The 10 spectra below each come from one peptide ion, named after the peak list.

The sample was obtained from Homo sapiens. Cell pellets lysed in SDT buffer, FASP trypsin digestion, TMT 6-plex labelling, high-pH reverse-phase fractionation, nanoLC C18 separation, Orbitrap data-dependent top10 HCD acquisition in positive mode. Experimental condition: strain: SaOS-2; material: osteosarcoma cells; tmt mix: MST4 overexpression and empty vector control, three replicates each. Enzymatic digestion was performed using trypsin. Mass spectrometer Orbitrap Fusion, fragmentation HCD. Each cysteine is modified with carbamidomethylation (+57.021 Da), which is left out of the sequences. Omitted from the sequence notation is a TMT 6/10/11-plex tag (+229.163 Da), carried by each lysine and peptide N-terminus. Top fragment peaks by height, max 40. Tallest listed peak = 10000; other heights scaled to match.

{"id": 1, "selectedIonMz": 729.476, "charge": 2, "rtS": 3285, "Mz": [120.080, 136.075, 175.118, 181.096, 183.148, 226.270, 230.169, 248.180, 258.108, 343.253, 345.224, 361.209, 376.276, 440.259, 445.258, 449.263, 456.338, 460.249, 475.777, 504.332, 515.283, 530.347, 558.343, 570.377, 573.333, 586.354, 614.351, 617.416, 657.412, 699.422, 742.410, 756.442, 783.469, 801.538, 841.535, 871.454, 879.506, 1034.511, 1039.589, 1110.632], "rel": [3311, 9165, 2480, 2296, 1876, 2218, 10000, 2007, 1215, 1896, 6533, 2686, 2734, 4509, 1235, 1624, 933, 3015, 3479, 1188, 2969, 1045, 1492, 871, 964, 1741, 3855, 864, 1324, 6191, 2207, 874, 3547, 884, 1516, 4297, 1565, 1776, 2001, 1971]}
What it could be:
* TNIVALLQK: 90%
Assigned peaks: y1 (376.276), y2 (504.332), y3 (617.416), y5 (801.538), b2 (445.258), b3 (558.343), b4 (657.412), b6 (841.535), a3 (530.347), tag ion (230.169)

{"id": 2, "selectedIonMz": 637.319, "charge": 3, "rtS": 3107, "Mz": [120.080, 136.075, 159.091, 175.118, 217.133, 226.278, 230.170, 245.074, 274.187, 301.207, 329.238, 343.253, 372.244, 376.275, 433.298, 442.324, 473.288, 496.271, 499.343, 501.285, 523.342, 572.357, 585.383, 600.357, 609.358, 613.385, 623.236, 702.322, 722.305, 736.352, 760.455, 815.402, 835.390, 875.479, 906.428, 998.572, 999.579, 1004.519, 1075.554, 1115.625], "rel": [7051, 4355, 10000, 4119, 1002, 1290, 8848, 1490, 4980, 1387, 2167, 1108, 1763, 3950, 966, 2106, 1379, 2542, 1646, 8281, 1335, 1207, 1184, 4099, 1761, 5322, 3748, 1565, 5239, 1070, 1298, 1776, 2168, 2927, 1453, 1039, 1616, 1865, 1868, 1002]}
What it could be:
* VLGNFDEAIVCCQR: 99%
Assigned peaks: y1 (175.118), y4 (623.236), y5 (722.305), y6 (835.390), y7 (906.428), b1 (329.238), b2 (442.324), b3 (499.343), b4 (613.385), b5 (760.455), b6 (875.479), b7 (1004.519), b8 (1075.554), Imm-F (120.080), tag ion (230.170)

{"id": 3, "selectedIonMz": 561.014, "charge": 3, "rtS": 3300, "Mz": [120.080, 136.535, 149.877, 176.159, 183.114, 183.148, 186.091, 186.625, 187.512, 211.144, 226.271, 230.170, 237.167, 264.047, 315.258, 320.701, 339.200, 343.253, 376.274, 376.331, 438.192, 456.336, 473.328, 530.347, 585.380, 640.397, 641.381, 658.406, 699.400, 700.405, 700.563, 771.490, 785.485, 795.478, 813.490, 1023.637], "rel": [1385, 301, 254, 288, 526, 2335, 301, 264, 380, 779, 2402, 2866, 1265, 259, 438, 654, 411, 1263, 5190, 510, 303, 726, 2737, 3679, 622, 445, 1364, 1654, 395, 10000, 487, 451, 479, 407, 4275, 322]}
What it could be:
* ILEDLPIQGPK: 99%
Assigned peaks: y1 (376.274), y2 (473.328), y2 2+ (237.167), y3 (530.347), y4 (658.406), y5 (771.490), b1 (343.253), b2 (456.336), b3 (585.380), b4 (700.405), b5 (813.490), y4-H2O (640.397), y4-NH3 (641.381), b5-H2O (795.478), a1 (315.258), int. LP-CO (183.148), int. LP (211.144), int. PIQ (339.200), tag ion (230.170)

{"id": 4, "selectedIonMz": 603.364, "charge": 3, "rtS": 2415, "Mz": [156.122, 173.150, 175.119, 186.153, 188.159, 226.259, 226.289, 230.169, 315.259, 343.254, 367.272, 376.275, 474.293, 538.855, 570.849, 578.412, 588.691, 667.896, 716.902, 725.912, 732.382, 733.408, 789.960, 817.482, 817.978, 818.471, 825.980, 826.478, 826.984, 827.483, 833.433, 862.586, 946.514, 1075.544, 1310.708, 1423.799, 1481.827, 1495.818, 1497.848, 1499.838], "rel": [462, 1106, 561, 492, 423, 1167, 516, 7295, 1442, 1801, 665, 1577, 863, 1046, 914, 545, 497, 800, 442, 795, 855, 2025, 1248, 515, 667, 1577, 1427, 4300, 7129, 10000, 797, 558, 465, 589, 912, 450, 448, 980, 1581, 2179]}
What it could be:
* MELETIKEK: 90%
Assigned peaks: y1 (376.275), y3 (862.586), y5 2+ (538.855), b4 (732.382), b5 (833.433), b6 (946.514), b8 2+ (716.902), tag ion (230.169)

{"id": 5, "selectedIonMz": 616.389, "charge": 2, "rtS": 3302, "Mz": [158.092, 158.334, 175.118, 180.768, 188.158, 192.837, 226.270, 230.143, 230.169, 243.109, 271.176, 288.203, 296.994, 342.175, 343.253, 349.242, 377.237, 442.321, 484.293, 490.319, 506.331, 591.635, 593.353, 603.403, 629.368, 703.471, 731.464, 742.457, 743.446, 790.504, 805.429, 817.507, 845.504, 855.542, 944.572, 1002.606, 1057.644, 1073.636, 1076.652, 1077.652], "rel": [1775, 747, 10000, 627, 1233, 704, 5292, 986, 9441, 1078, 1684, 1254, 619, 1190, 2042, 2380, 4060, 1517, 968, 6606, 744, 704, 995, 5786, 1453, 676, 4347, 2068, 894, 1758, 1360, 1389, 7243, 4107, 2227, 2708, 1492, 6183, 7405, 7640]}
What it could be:
* FLIQNVLR: 99%
Assigned peaks: y1 (175.118), y2 (288.203), y5 (629.368), y6 (742.457), y7 (855.542), b1 (377.237), b2 (490.319), b3 (603.403), b4 (731.464), b5 (845.504), b6 (944.572), b7 (1057.644), y1-NH3 (158.092), y2-NH3 (271.176), y4-NH3 (484.293), a1 (349.242), a4 (703.471), a5 (817.507), int. QN (243.109), int. QNV (342.175), tag ion (230.169)

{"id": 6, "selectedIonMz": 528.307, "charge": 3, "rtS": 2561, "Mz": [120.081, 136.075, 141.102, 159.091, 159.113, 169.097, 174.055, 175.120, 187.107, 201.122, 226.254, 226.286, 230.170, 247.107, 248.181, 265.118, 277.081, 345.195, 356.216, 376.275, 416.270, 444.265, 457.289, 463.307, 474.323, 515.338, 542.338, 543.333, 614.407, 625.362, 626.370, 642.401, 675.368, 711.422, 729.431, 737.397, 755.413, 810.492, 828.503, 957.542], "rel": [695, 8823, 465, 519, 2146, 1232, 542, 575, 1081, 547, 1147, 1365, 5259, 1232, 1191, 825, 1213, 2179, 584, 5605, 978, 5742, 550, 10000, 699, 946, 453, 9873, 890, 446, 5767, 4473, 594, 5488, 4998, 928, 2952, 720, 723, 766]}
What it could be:
* DVVVSVEYSK: 99%
Assigned peaks: y1 (376.275), y2 (463.307), y3 (626.370), y4 (755.413), b1 (345.195), b2 (444.265), b3 (543.333), b4 (642.401), b5 (729.431), b6 (828.503), b7 (957.542), y4-H2O (737.397), b5-H2O (711.422), b6-H2O (810.492), a2 (416.270), a3 (515.338), a4 (614.407), int. VS-CO (159.113), int. VS-H2O (169.097), int. VS (187.107), Imm-Y (136.075), tag ion (230.170)

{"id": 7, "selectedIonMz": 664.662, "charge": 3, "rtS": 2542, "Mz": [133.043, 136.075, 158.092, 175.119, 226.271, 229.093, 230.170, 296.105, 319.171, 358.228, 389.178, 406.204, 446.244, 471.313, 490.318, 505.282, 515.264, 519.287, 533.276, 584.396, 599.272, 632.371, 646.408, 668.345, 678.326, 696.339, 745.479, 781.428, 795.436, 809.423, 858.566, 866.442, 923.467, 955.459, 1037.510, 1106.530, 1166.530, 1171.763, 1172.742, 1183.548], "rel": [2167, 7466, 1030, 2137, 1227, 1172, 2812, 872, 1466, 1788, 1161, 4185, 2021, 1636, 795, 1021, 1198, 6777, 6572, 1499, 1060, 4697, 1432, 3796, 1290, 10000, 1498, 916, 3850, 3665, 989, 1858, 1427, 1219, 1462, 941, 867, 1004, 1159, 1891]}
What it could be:
* SESYIGGNCYILSGSR: 99%
Assigned peaks: y1 (175.119), y3 (319.171), y4 (406.204), y5 (519.287), y6 (632.371), y7 (795.436), y8 (955.459), y11 (1183.548), b2 (446.244), b3 (533.276), b4 (696.339), b5 (809.423), b6 (866.442), b7 (923.467), b8 (1037.510), y1-NH3 (158.092), y4-NH3 (389.178), y11-NH3 (1166.530), b3-H2O (515.264), b4-H2O (678.326), a3 (505.282), a4 (668.345), a5 (781.428), int. GGN (229.093), Imm-C(cam) (133.043), Imm-Y (136.075), tag ion (230.170)

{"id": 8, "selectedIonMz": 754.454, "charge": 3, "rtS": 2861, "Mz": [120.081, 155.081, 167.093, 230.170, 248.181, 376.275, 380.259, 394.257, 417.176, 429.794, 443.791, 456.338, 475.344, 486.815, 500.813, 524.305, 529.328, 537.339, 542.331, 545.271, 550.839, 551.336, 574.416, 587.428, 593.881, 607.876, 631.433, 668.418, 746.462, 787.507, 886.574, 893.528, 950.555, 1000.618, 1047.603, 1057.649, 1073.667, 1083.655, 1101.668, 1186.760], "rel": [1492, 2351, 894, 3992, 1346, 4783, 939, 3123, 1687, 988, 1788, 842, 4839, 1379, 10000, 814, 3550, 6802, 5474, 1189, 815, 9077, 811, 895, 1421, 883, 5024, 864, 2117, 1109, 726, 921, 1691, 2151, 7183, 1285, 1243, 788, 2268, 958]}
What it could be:
* KAEVNTIPGFDGVVK: 99%
Assigned peaks: y1 (376.275), y2 (475.344), y3 (574.416), y4 (631.433), y5 (746.462), y6 (893.528), y7 (950.555), y8 (1047.603), y8 2+ (524.305), b1 (587.428), b3 (787.507), b3 2+ (394.257), b4 (886.574), b4 2+ (443.791), b5 (1000.618), b5 2+ (500.813), b6 (1101.668), b6 2+ (551.336), b7 2+ (607.876), b6-H2O (1083.655), b6-H2O 2+ (542.331), a6 (1073.667), int. PG (155.081), int. PGFD (417.176), Imm-F (120.081), tag ion (230.170)

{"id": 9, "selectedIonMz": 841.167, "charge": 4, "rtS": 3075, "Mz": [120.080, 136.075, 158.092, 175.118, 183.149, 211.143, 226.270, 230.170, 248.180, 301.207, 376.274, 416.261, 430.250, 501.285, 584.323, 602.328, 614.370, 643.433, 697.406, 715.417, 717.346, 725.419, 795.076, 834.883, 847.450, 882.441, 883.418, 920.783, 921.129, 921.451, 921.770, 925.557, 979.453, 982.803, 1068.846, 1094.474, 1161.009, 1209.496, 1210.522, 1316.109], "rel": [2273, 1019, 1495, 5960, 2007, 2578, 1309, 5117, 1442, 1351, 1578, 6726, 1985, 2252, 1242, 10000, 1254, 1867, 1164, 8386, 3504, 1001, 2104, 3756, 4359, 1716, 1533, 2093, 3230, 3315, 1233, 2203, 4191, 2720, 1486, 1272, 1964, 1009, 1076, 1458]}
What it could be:
* AEATIPLVPGRDEDFVGRDDFDDADQLR: 99%
Assigned peaks: y1 (175.118), y3 (416.261), y6 (717.346), y8 (979.453), y9 (1094.474), y10 (1209.496), y14 2+ (834.883), b1 (301.207), b2 (430.250), b3 (501.285), b4 (602.328), b5 (715.417), b7 (925.557), b12 2+ (725.419), b14 2+ (847.450), b20 3+ (795.076), b22 3+ (882.441), b23 3+ (920.783), b25 3+ (982.803), y1-NH3 (158.092), y20-NH3 2+ (1161.009), b4-H2O (584.323), b5-H2O (697.406), int. IP-CO (183.149), int. IP (211.143), Imm-F (120.080), tag ion (230.170)

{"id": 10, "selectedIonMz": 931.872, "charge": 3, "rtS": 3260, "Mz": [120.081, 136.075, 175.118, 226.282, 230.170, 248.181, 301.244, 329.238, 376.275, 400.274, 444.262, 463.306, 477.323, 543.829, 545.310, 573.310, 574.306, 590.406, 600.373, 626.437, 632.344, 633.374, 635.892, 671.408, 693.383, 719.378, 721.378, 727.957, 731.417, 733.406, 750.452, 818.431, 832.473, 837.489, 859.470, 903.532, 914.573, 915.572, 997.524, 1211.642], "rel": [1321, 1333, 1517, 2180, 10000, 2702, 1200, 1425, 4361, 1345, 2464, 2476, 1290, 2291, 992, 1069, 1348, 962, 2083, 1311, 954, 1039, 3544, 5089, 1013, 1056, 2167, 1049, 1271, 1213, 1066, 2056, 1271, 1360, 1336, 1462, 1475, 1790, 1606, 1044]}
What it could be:
* QKLEELAALQTLCSSSISK: 99%
Assigned peaks: y1 (376.275), y2 (463.306), y5 (750.452), y6 (837.489), y7 (997.524), y9 (1211.642), b5 2+ (543.829), b6 2+ (600.373), b7 2+ (635.892), b8 2+ (671.408), b9 2+ (727.957), tag ion (230.170)